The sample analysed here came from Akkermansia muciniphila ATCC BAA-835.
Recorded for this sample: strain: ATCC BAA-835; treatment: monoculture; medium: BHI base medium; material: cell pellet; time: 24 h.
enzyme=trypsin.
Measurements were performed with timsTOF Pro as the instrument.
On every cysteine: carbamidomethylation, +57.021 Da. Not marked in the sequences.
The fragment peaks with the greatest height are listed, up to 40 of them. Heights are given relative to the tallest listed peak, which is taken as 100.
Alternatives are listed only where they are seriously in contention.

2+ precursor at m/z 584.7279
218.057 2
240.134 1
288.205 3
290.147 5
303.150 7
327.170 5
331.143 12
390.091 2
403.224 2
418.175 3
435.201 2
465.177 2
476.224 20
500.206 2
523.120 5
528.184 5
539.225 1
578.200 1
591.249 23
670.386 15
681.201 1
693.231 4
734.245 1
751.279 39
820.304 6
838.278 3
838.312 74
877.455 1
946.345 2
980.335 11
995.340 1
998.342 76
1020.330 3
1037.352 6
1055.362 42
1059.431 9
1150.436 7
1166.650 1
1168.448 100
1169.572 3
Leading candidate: LGCSCDWDR (firm)
PTMs: only the fixed ones | Molecular formula: C46H69N15O17S2 | Precursor mass error: -2.1 ppm | Intensity explained: 86% | Cleavages seen: 7 of 8 | From protein: Valine--tRNA ligase (valS, B2UMS7) | Protein's organism: Akkermansia muciniphila | Measured neutral mass: 1167.441 Da
Fragment matches: 218.06 GC internal, 290.15 y2, 303.15 a3, 331.14 b3, 418.18 b4, 476.22 y3, 528.18 y8^2, 578.20 b5, 591.25 y4, 693.23 b6, 734.25 y5-NH3, 751.28 y5, 820.30 y6-H2O, 838.31 y6, 980.34 y7-H2O, 998.34 y7, 1037.35 y8-H2O, 1055.36 y8, 1168.45 prec